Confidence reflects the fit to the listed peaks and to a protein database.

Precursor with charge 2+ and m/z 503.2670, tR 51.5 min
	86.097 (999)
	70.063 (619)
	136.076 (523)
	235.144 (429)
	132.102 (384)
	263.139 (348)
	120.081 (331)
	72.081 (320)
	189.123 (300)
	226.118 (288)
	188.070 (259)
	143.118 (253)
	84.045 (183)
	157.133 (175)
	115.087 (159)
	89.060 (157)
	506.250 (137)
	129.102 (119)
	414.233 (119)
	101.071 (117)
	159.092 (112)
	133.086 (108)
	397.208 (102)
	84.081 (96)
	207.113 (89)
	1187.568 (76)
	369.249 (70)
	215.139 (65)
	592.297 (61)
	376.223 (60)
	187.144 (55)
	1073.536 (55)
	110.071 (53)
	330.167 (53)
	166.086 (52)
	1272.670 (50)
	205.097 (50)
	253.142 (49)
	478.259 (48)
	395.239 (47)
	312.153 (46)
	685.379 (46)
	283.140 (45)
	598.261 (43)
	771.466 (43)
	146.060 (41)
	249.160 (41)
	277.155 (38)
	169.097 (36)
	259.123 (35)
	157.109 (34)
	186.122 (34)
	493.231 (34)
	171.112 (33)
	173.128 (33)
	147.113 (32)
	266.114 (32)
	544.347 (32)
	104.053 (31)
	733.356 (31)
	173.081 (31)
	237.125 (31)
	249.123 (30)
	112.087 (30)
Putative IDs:
  VYLTDPQGL (prob. 99%)
Formula: C46H72N10O15
Monoisotopic mass: 1004.5179 Da
Matched intensity: 55%
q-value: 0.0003
From protein: L-fucose kinase (FCSK, Q8N0W3)
Location: 188-196
Protein's organism: Homo sapiens
Observed mass: 1004.519 Da
Fragment ions: V immonium 72.081, Q-NH3 immonium 84.045, L/I immonium 86.097, Q immonium 101.071, y1 132.102, Y immonium 136.076, y2-H2O 171.112, int. LT-CO 187.144, y2 189.123, int. LT 215.139, int. PQ 226.118, a2 235.144, int. YL-CO 249.160, b2 263.139, int. YL 277.155, int. PQG 283.140, int. LTD-H2O 312.153, int. LTD 330.167, b3 376.223, y4-NH3 397.208, y4 414.233, int. YLTD 493.231, b5 592.297

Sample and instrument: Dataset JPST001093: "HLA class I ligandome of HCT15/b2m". Source organism: Homo sapiens. Was there a digestion step? No, the peptides were measured without protease treatment. The data come from Q Exactive.